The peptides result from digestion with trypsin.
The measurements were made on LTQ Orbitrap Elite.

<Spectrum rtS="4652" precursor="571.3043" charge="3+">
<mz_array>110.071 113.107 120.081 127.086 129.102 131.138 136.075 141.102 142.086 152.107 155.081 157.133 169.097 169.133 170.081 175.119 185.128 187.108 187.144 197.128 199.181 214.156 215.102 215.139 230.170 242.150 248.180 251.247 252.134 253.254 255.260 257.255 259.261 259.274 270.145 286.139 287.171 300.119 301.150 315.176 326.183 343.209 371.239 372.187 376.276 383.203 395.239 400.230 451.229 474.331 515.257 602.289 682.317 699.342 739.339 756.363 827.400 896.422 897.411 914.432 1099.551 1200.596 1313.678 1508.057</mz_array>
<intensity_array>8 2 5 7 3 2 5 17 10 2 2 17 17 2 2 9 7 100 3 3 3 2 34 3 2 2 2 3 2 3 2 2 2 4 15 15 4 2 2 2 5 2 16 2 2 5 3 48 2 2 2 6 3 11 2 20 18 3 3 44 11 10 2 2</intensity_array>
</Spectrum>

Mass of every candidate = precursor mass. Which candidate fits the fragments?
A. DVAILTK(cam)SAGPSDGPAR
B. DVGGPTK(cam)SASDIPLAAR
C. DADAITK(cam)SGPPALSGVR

Answer: A, DVAILTK(cam)SAGPSDGPAR. Compare the matched b and y ions: 14 for A, 2 for B and 1 for C.

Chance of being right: 90%
Identified fragments:
m/z 175.12: y1+
m/z 343.21: y3+
m/z 400.23: y4+
m/z 515.26: y5+
m/z 602.29: y6+
m/z 699.34: y7+
m/z 756.36: y8+
m/z 827.40: y9+
m/z 914.43: y10+
m/z 1099.55: y11+
m/z 1200.60: y12+
m/z 1313.68: y13+
m/z 215.10: b2+
m/z 286.14: b3+
m/z 326.18: y3-NH3+
m/z 383.20: y4-NH3+
m/z 682.32: y7-NH3+
m/z 739.34: y8-NH3+
m/z 896.42: y10-H2O+
m/z 897.41: y10-NH3+
m/z 187.11: a2+
m/z 127.09: GP-CO internal
m/z 141.10: PA-CO internal
m/z 155.08: GP internal
m/z 157.13: AI-CO internal
m/z 169.10: PA internal
m/z 185.13: AI internal
m/z 187.14: LT-CO internal
m/z 197.13: LT-H2O internal
m/z 215.14: LT internal
m/z 287.17: TK(cam) internal
m/z 300.12: PSD internal